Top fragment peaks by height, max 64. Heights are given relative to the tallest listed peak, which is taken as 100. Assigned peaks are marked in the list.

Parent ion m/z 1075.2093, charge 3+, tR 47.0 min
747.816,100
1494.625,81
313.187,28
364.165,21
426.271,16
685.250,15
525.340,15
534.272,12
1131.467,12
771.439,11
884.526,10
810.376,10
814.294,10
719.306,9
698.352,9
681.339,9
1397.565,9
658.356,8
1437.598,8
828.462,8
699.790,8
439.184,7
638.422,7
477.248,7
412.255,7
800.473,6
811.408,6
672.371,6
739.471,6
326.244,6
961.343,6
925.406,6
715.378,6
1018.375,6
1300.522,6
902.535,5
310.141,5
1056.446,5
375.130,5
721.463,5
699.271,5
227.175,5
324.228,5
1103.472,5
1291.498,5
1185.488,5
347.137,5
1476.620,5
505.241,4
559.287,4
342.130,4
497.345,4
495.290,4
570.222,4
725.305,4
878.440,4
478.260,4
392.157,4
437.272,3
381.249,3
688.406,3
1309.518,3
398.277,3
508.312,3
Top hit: unknown
Neutral mass: 3222.606 Da

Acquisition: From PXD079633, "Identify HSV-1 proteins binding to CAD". Sample: Homo sapiens. Sample details: strain: HEK293T; material: cell lysate; genotype: overexpression of Flag-tagged CAD; treatment: HSV-1 infection. Enzyme: trypsin. The instrument was Q Exactive, and the fragmentation method was HCD.